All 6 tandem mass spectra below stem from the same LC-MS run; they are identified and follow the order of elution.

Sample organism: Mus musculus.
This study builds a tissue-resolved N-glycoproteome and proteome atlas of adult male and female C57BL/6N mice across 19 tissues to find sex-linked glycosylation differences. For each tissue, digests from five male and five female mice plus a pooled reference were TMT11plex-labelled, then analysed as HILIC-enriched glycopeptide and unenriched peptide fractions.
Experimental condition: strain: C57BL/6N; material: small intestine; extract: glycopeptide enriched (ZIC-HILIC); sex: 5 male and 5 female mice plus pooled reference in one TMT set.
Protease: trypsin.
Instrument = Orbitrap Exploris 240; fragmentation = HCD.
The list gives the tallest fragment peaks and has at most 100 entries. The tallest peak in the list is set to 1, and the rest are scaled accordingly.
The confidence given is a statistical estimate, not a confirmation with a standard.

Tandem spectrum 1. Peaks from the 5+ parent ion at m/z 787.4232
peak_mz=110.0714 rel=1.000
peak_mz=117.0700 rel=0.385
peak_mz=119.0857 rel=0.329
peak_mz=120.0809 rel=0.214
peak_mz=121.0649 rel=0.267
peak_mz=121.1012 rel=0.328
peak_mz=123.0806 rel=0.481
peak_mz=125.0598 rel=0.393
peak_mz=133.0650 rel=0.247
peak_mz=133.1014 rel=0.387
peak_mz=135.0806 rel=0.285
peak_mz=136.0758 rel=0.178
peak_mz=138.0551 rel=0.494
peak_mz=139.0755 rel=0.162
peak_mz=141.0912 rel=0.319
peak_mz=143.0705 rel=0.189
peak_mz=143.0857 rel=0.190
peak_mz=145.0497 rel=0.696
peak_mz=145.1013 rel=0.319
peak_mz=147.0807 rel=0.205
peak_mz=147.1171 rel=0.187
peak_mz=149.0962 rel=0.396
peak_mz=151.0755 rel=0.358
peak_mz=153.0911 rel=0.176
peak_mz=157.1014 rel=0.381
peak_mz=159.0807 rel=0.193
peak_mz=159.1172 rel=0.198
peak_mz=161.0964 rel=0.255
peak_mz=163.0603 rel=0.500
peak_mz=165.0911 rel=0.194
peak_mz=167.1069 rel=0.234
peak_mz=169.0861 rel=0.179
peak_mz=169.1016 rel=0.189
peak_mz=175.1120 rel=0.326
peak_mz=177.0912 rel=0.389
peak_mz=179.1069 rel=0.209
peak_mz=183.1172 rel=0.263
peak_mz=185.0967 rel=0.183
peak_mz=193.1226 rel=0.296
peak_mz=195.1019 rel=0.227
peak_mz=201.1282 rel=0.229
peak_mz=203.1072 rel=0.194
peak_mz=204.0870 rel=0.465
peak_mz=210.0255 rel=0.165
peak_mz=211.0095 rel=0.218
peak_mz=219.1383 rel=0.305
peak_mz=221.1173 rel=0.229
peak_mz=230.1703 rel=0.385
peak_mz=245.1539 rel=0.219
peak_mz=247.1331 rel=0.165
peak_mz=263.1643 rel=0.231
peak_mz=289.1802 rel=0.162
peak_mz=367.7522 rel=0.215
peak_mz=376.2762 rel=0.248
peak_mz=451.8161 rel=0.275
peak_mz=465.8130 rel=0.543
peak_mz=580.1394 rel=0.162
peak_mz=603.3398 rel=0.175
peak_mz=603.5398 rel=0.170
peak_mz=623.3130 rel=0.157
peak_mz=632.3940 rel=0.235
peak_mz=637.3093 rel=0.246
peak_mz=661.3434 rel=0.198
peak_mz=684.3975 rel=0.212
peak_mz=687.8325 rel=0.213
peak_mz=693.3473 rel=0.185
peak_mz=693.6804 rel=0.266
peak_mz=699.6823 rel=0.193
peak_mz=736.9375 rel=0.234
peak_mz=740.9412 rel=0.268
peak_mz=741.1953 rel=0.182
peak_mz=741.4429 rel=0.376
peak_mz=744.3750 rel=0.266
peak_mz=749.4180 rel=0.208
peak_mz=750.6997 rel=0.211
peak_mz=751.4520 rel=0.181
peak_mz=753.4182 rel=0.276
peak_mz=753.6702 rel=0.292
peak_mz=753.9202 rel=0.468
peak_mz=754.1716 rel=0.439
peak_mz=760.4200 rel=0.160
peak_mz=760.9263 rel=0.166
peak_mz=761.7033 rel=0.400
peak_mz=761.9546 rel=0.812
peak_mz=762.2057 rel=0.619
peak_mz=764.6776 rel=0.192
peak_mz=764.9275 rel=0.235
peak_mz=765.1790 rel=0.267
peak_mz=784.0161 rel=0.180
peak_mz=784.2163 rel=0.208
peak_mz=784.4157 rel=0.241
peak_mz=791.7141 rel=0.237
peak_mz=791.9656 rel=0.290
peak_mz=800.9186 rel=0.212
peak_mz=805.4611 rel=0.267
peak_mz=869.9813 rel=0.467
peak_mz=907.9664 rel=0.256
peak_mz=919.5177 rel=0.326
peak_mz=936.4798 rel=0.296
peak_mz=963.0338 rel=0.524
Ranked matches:
#1 [TMT6plex]-RC[Carbamidomethyl]EAFGWHTIIVDGHSVEELC[Carbamidomethyl]K[TMT6plex]AFGQAK[TMT6plex] [confident, 99%]
Modifications: a TMT 6/10/11-plex tag on the N-terminus, carbamidomethylation on C2, carbamidomethylation on C21, a TMT 6/10/11-plex tag on K22 and a TMT 6/10/11-plex tag on K28; Mass error: +9.2 ppm; Explained intensity: 23%; Taxon: Mus musculus
Matched peaks: immonium H at 110.0714 | immonium F at 120.0809 | cleaved tag at 230.1703 | y1 at 376.2762 | y4 at 632.3940 | b8++ at 637.3093 | y8++ at 684.3975 | b9++ at 687.8325 | y9++ at 740.9412 | y9++ iso1 at 741.4429 | b10++ at 744.3750 | p-NH3^5 at 784.0161 | p-NH3^5 iso1 at 784.2163 | p-NH3^5 iso2 at 784.4157 | b11++ at 800.9186 | y10++ at 805.4611 | y11++ at 869.9813 | b13++ at 907.9664 | y12++ at 919.5177 | b14++ at 936.4798 | y13++ at 963.0338

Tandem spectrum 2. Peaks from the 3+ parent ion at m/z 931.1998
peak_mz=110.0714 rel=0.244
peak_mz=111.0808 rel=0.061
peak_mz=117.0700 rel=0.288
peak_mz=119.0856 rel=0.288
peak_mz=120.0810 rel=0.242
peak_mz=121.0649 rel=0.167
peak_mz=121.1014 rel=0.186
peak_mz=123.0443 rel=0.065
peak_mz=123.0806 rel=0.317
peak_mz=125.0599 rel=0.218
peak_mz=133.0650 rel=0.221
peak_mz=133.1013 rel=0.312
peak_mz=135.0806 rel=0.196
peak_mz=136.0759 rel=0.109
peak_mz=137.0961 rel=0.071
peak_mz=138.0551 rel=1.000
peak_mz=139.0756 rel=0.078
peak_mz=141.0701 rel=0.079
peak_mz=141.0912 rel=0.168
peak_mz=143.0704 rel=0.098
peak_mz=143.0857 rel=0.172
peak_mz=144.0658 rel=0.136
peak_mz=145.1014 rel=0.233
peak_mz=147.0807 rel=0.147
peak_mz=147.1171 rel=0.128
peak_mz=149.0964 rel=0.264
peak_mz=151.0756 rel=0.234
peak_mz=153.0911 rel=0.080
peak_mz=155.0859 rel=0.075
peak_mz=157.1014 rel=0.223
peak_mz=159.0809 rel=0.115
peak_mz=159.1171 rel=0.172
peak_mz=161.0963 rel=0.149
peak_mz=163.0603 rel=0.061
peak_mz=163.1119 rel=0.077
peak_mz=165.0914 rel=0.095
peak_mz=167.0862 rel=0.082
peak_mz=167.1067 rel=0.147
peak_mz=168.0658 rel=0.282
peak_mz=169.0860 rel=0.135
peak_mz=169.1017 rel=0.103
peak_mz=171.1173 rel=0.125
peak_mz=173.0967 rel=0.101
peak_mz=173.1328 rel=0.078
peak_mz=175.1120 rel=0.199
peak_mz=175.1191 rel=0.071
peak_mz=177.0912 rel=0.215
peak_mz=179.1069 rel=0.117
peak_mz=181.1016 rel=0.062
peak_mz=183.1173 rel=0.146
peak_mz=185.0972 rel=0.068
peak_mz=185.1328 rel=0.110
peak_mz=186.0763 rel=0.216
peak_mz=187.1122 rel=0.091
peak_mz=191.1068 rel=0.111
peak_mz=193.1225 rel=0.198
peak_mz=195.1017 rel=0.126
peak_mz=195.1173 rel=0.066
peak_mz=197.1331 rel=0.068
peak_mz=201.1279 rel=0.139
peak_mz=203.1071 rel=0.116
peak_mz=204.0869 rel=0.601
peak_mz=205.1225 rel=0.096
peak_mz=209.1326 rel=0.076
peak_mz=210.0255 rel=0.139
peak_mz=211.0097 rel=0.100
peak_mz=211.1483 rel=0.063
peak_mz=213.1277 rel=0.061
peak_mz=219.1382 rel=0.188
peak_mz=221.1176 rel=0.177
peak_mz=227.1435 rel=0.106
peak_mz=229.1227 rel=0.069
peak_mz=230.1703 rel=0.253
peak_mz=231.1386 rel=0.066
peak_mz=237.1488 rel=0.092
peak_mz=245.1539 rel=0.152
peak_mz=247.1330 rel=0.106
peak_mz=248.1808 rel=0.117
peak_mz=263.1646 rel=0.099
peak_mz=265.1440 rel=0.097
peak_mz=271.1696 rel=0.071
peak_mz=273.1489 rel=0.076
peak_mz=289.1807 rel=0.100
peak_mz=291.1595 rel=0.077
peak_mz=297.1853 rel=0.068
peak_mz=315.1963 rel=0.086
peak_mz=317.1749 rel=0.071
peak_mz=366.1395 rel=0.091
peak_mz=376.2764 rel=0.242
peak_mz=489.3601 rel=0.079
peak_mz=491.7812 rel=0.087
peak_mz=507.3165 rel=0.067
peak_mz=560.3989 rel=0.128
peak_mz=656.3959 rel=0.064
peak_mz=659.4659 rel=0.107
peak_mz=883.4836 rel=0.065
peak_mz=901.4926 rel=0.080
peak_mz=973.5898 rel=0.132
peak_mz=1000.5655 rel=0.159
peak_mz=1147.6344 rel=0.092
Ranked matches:
#1 [TMT6plex]-IGQGASGTVFTATDVALGQEVAIK[TMT6plex] [probable, 90%]
Modifications: a TMT 6/10/11-plex tag on the N-terminus and a TMT 6/10/11-plex tag on K24; Mass error: +8.7 ppm; Explained intensity: 11%; Taxon: Mus musculus
Matched peaks: immonium F at 120.0810 | cleaved tag at 230.1703 | y1 at 376.2764 | y2 at 489.3601 | y3 at 560.3989 | b5 at 656.3959 | y4 at 659.4659 | b8-H2O at 883.4836 | b8 at 901.4926 | y7 at 973.5898 | b9 at 1000.5655 | b10 at 1147.6344

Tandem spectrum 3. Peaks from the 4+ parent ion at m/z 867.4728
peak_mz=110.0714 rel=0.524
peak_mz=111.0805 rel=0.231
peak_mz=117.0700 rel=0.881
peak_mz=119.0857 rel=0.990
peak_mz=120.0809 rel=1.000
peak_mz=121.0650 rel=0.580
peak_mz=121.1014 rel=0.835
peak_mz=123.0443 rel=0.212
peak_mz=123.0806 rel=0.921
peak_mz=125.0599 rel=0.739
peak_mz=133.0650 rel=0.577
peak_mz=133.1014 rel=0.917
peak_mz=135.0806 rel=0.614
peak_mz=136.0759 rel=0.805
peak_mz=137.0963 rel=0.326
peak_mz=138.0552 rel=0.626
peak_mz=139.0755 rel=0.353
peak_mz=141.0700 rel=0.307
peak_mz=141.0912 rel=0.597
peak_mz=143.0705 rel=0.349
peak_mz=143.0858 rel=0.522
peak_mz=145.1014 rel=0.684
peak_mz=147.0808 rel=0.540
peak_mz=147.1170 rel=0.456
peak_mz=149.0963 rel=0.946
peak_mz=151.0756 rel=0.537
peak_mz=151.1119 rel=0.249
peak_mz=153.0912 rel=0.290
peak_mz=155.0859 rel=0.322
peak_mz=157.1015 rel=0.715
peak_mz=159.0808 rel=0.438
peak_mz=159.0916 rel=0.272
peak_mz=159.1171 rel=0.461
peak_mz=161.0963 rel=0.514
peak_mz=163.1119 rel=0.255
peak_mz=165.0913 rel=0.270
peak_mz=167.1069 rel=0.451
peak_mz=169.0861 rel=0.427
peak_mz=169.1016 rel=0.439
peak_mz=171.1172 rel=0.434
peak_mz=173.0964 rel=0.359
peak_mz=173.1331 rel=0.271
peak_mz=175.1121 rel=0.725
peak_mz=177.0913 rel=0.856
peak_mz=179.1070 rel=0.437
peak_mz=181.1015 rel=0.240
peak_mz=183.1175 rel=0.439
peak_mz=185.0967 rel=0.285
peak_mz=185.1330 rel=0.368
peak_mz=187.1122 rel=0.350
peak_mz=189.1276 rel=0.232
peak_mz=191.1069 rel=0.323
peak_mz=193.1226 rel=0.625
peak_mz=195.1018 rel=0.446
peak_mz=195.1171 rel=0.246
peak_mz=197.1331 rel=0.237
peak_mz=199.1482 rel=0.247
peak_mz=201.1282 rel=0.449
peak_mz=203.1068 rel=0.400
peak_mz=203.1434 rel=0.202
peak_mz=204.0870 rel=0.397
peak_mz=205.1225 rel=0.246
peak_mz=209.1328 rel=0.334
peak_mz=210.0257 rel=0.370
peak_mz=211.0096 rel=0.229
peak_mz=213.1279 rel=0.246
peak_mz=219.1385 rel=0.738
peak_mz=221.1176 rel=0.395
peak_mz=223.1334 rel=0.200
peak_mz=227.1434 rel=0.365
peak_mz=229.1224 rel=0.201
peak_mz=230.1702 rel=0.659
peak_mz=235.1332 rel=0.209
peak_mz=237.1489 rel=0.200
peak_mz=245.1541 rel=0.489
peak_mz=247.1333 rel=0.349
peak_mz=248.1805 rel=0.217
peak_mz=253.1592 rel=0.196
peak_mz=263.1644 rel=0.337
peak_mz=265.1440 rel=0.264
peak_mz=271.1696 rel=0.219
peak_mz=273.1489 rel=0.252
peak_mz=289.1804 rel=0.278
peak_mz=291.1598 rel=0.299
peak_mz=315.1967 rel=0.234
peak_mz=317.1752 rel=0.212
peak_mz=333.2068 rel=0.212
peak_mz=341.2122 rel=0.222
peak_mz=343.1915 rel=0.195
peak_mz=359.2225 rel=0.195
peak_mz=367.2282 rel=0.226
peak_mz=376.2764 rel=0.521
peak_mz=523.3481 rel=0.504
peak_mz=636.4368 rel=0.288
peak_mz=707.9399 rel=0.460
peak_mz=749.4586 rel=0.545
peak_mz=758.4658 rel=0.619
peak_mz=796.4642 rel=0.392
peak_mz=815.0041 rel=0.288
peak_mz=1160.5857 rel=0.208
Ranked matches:
#1 [TMT6plex]-VK[TMT6plex]AVLTSQETLFGGSDC[Carbamidomethyl]TGNFC[Carbamidomethyl]LFK[TMT6plex] [probable, 90%]
Modifications: a TMT 6/10/11-plex tag on the N-terminus, a TMT 6/10/11-plex tag on K2, carbamidomethylation on C17, carbamidomethylation on C22 and a TMT 6/10/11-plex tag on K25; Mass error: +10.8 ppm; Explained intensity: 12%; Taxon: Mus musculus
Matched peaks: immonium F at 120.0809 | cleaved tag at 230.1702 | y1 at 376.2764 | y2 at 523.3481 | y3 at 636.4368 | b9++ at 707.9399 | b10-H2O++ at 749.4586 | b10++ at 758.4658 | y4 at 796.4642 | b11++ at 815.0041

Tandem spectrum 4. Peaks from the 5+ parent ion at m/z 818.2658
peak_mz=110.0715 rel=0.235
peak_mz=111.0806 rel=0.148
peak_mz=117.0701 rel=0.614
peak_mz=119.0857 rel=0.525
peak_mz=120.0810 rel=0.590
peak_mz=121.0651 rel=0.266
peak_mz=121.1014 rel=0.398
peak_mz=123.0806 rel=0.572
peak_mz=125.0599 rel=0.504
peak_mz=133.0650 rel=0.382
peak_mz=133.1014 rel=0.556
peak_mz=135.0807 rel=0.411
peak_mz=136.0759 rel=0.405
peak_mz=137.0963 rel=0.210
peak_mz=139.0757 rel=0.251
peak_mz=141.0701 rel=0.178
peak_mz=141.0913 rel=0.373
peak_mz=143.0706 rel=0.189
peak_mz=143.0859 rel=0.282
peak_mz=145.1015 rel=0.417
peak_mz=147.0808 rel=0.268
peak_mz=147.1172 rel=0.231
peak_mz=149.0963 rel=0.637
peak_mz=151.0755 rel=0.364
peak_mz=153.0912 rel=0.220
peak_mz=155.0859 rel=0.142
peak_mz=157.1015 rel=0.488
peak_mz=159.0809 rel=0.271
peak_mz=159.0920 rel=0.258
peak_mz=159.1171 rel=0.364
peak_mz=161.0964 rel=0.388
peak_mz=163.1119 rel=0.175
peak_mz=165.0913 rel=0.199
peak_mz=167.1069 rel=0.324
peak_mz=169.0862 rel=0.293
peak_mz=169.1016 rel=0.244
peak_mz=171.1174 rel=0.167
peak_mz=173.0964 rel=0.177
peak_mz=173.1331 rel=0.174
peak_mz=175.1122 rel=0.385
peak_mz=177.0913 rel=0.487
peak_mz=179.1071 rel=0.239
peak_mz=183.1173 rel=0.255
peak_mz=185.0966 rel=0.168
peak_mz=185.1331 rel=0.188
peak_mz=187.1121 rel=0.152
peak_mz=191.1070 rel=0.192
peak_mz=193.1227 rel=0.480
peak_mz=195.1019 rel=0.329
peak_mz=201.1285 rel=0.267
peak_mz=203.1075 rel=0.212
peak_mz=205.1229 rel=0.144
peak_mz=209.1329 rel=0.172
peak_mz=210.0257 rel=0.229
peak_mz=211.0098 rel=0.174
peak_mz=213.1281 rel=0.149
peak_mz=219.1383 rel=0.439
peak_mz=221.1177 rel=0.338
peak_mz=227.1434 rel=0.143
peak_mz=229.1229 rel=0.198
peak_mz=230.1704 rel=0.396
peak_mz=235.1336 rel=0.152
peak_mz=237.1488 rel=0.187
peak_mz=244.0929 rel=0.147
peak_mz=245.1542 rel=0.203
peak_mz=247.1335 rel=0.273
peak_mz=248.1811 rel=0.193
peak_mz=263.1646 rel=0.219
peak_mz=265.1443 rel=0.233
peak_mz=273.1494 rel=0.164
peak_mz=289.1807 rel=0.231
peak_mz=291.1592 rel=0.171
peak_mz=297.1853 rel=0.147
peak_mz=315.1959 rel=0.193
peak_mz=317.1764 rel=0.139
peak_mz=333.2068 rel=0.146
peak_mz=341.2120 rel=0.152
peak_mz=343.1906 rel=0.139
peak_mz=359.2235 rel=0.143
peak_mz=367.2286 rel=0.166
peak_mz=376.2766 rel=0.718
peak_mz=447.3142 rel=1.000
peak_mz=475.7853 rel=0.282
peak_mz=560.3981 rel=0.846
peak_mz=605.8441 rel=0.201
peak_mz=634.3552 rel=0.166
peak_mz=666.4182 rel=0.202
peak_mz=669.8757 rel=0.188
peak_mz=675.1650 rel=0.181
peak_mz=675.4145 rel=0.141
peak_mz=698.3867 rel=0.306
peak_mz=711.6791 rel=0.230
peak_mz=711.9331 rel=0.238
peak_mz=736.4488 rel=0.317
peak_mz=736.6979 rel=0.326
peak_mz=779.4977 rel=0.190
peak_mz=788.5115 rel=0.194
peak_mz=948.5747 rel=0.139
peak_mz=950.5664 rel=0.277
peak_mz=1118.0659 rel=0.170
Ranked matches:
#1 [TMT6plex]-HVTVIGGGLM[Oxidation]GAGIAQVAAATGHTVVLVDQTEDILAK[TMT6plex] [probable, 90%]
Modifications: a TMT 6/10/11-plex tag on the N-terminus, oxidation on M10 and a TMT 6/10/11-plex tag on K37; Mass error: +9.1 ppm; Explained intensity: 19%; Taxon: Mus musculus
Matched peaks: immonium H at 110.0715 | cleaved tag at 230.1704 | b1 at 367.2286 | y1 at 376.2766 | y2 at 447.3142 | b8++ at 475.7853 | y3 at 560.3981 | b10++ at 605.8441 | b11++ at 634.3552 | b4 at 666.4182 | b12++ at 669.8757 | b13++ at 698.3867 | b5 at 779.4977 | y5 at 788.5115 | b8 at 950.5664

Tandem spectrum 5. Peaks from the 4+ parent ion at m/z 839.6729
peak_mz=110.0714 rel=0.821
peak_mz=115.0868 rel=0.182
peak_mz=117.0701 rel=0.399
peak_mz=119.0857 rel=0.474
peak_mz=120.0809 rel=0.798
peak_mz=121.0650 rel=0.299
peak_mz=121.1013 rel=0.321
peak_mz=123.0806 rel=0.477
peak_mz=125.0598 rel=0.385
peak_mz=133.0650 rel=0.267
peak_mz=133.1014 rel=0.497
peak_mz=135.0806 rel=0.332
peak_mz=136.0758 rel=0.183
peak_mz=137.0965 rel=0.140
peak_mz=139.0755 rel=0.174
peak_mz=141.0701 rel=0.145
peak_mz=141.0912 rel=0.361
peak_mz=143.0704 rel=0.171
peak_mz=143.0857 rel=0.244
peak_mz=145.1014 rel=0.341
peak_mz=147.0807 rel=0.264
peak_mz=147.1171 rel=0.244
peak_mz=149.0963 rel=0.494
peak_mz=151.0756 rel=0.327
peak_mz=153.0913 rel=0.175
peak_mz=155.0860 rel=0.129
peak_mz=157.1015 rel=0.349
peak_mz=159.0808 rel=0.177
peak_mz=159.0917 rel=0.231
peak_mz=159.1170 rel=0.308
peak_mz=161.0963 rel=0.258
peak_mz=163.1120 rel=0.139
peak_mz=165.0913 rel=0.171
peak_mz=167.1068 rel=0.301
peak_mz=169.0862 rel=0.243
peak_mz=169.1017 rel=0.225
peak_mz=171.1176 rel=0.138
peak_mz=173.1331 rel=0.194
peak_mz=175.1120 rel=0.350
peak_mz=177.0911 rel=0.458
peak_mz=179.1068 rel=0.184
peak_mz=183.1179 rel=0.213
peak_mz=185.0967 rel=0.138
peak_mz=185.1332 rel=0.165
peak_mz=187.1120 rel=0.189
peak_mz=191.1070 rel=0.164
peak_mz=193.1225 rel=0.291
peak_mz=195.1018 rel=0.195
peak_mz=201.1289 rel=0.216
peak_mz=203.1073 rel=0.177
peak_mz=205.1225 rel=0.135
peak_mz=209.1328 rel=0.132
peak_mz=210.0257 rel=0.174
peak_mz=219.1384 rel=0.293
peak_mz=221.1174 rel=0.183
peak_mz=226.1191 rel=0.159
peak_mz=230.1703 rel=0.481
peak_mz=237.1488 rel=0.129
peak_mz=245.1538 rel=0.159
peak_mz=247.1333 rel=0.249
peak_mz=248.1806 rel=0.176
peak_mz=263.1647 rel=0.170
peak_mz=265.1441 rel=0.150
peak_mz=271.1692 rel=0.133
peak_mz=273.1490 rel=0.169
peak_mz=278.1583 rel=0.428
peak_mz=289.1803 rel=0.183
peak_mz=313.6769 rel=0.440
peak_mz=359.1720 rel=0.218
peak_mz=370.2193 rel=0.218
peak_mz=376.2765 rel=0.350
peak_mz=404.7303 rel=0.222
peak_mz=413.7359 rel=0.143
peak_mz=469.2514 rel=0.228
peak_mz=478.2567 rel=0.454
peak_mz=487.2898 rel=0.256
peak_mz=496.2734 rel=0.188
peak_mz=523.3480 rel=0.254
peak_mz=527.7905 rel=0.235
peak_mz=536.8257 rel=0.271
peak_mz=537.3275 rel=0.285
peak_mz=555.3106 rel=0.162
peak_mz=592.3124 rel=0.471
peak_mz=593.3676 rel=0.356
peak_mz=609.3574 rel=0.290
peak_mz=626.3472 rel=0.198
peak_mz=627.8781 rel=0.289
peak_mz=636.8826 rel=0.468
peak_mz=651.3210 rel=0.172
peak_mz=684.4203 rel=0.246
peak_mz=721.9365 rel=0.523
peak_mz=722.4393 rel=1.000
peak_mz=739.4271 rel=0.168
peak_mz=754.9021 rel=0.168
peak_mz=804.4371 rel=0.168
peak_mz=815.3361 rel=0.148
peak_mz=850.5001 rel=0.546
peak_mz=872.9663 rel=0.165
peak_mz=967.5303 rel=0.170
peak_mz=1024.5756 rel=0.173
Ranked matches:
#1 [TMT6plex]-STHALSEVEVESDSFMNTVLWLHTHLGS [probable, 90%]
Modifications: a TMT 6/10/11-plex tag on the N-terminus; Mass error: +6.9 ppm; Explained intensity: 22%; Taxon: Mus musculus
Matched peaks: immonium H at 110.0714 | immonium F at 120.0809 | immonium W at 159.0917 | cleaved tag at 230.1703 | b3++ at 278.1583 | b4++ at 313.6769 | b5++ at 370.2193 | b6-H2O++ at 404.7303 | b6++ at 413.7359 | b7-H2O++ at 469.2514 | b7++ at 478.2567 | b8++ at 527.7905 | b3 at 555.3106 | b9++ at 592.3124 | b4 at 626.3472 | y6 at 651.3210 | b5 at 739.4271

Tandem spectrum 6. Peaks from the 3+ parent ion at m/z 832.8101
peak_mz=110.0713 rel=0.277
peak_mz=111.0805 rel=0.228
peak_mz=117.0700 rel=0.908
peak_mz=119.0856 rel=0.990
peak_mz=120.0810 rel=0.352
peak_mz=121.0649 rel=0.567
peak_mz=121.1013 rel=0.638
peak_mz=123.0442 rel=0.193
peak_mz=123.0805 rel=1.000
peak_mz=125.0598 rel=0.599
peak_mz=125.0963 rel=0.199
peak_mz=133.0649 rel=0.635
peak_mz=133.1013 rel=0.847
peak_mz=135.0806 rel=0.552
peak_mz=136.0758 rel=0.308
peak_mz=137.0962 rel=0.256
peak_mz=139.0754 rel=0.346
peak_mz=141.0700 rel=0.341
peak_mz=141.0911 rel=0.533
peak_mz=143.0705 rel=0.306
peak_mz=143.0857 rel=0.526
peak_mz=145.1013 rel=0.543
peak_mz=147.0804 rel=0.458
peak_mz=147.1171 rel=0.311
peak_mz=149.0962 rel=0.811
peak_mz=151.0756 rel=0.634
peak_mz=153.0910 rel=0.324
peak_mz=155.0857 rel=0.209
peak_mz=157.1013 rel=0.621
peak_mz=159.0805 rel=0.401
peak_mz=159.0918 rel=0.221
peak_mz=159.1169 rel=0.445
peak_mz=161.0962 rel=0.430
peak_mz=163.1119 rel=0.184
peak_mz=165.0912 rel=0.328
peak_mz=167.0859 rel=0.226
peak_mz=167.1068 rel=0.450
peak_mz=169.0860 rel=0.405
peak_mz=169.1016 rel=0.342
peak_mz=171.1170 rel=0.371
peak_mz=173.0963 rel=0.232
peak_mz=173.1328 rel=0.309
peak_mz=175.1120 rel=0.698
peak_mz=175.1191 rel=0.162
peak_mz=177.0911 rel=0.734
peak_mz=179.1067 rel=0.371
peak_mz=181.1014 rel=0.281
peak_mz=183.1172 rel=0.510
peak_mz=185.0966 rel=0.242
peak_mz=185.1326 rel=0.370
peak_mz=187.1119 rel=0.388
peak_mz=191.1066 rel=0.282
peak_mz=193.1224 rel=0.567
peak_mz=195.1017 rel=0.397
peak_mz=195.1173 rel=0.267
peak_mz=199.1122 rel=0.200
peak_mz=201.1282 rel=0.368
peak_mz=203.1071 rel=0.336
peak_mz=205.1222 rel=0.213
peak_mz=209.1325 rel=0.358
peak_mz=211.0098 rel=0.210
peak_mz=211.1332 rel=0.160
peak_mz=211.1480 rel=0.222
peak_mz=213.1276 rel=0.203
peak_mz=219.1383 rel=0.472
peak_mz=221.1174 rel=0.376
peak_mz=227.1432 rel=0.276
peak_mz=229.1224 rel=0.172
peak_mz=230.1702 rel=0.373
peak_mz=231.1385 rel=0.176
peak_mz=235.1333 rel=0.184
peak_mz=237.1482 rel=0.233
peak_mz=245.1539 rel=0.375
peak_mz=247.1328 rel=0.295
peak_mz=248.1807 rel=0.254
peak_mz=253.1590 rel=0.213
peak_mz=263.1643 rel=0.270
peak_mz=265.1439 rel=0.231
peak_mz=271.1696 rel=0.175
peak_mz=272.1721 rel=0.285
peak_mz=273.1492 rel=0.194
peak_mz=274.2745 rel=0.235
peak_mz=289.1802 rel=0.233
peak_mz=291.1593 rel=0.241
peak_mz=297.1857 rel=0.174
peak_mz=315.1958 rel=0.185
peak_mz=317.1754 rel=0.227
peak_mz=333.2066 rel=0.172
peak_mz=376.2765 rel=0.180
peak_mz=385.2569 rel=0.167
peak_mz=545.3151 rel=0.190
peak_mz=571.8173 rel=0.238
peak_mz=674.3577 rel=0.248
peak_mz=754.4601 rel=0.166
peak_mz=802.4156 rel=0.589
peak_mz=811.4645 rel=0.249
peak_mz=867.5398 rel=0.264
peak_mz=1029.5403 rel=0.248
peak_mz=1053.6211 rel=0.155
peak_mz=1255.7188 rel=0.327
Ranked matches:
#1 [TMT6plex]-DVTEQLNLVTTWLQLQIPR [probable, 90%]
Modifications: a TMT 6/10/11-plex tag on the N-terminus; Mass error: +5.4 ppm; Explained intensity: 10%; Taxon: Mus musculus
Matched peaks: immonium W at 159.0918 | y1 at 175.1191 | cleaved tag at 230.1702 | y2 at 272.1721 | y3 at 385.2569 | b3 at 545.3151 | b4 at 674.3577 | y6 at 754.4601 | b5 at 802.4156 | y7 at 867.5398 | b7 at 1029.5403 | y8 at 1053.6211 | y10 at 1255.7188